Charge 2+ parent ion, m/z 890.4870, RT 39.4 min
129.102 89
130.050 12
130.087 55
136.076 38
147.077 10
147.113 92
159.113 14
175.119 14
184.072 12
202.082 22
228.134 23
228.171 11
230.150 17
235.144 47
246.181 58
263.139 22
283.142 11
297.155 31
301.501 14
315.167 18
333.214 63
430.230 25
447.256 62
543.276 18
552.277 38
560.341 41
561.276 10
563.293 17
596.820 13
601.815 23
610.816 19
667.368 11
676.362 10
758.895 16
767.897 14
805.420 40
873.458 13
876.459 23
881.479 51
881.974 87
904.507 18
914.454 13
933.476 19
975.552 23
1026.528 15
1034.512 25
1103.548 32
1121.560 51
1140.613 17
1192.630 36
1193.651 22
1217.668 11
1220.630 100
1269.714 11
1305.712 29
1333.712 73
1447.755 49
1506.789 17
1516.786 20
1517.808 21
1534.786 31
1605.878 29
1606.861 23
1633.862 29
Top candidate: VYSGRLEAGTSVLNSVK
Assignment confidence: confident, 99%
Mods: none; Monoisotopic mass: 1778.9527 Da; Explained intensity: 82%; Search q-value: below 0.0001; Order not fixed by the main ion series: V1-Y2, S3-R5, L6-E7, T10-S11
Labelled peaks:
ion	m/z
y1 +K	147.113
y2 +V	246.181
y3 +S	333.214
y4 +N	447.256
y5 +L	560.341
y9	904.507
y10 +A	975.552
y12 +LE	1217.668
b2 +VY	263.139
b5 +SGR	563.293
b7 +LE	805.420
b8 +A	876.459
b9 +G	933.476
b11 +TS	1121.560
b12 +V	1220.630
b12^2	610.816
b13 +L	1333.712
b14 +N	1447.755
b15 +S	1534.786
b15^2	767.897
b16 +V	1633.862
y1-H2O	129.102
y1-NH3	130.087
y2-H2O	228.171
y4-NH3	430.230
b11-H2O	1103.548
b11-H2O^2	552.277
b12-H2O^2	601.815
b15-H2O	1516.786
b15-H2O^2	758.895
a2	235.144
a12	1192.630
a13	1305.712
a15	1506.789
precursor-H2O^2	881.479
precursor-NH3^2	881.974
internal NS-H2O	184.072
internal NS	202.082
internal LN	228.134
internal LNS-H2O	297.155
internal LNS	315.167
Imm-Y	136.076

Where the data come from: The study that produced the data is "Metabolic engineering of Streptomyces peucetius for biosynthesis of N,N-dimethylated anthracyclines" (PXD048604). Origin (species): Streptomyces peucetius subsp. caesius. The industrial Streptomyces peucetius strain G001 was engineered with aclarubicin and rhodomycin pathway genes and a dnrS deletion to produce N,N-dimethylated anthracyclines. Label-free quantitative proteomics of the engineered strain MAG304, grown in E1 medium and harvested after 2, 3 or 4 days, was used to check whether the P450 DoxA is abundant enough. Digestion: trypsin. The fragmentation method was HCD, and the measurements were made on Q Exactive HF.